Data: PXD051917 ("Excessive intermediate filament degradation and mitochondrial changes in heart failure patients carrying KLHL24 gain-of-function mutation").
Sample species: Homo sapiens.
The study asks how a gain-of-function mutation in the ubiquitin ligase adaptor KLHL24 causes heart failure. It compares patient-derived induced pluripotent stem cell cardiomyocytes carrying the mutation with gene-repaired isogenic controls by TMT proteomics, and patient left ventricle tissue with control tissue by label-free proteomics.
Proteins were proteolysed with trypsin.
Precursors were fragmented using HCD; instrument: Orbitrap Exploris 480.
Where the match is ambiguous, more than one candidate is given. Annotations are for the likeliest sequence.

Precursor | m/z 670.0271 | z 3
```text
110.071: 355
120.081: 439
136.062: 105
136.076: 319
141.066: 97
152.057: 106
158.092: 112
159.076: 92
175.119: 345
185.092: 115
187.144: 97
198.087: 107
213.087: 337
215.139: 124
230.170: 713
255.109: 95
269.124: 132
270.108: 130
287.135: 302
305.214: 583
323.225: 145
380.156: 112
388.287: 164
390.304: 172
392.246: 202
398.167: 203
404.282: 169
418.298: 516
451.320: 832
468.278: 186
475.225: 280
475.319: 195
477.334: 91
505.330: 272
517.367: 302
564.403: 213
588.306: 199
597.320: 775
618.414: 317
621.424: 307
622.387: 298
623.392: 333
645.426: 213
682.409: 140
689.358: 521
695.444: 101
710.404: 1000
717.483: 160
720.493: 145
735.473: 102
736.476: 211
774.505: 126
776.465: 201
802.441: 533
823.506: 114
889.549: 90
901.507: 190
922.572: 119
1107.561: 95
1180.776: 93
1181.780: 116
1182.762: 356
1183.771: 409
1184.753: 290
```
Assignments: y1 +R = 175.119; y4 +GNE = 475.225; y5 +I = 588.306; y6 +T = 689.358; y7 +I = 802.441; y8 +V = 901.507; b1 +[TMTpro]-Y = 468.278; b2 +E = 597.320; b3 +L = 710.404; b7 = 1107.561; y1-NH3 = 158.092; y2-NH3 = 287.135; a3 = 682.409; int(PDG) = 270.108; int(PDGQ) = 398.167; Y immonium = 136.076; tag ion = 305.214
Suggested sequence: [TMTpro]-YELPDGQVITIGNER 99%
Monoisotopic mass: 2007.0598 Da
Bonds covered: 9 of 14
Termini: one end was not made by the enzyme
Residues the ladder does not order: P4-Q7, G12-E14